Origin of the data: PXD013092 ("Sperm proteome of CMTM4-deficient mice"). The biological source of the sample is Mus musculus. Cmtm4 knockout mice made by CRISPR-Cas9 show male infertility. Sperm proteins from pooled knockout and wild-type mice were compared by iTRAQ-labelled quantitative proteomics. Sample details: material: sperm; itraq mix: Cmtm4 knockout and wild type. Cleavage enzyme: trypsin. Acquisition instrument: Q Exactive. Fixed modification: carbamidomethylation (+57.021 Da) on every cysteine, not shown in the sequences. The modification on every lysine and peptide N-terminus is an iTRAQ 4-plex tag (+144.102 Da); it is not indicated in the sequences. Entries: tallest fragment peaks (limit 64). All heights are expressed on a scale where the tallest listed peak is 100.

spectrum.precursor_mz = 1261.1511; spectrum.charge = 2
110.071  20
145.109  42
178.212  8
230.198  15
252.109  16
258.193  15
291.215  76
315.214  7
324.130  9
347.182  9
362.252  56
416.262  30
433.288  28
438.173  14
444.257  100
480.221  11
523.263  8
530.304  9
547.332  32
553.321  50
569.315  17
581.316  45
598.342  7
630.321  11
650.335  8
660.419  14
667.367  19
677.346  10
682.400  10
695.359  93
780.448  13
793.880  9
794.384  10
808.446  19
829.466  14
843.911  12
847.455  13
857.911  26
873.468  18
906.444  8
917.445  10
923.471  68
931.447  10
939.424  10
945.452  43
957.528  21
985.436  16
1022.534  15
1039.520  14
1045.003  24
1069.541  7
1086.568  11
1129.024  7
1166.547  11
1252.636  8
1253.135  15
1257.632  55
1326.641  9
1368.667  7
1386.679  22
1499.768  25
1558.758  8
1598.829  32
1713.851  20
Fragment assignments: y1 (291.215); y2 (362.252); y3 (433.288); y4 (547.332); y5 (660.419); y8 (1086.568); y10 (1257.632); y11 (1386.679); y12 (1499.768); y13 (1598.829); y14 (1713.851); y17++ (1039.520); b1 (258.193); b2 (315.214); b3 (444.257); b4 (581.316); b5 (695.359); b6 (808.446); b7 (923.471); b8 (1022.534); b13++ (793.880); b14++ (857.911); b15++ (931.447); b17++ (1045.003); y4-NH3 (530.304); y8-NH3 (1069.541); y11-H2O (1368.667); b5-H2O (677.346); b7-NH3 (906.444); a1 (230.198); a3 (416.262); a4 (553.321); a5 (667.367); a6 (780.448); prec-NH3++ (1252.636); internal HN (252.109); internal GEH (324.130); internal GEHN (438.173); internal HNID (480.221); Imm-H (110.071); tag ion (145.109); b13++ M+1 (794.384); prec-NH3++ M+1 (1253.135)
ID: LGEHNIDVLEGNEQFINAAK plus a sodium ion in place of a proton (+21.982 Da), site not determined
Assignment confidence: strong, 90%
Protein's organism: Sus scrofa
Neutral mass: 2520.288 Da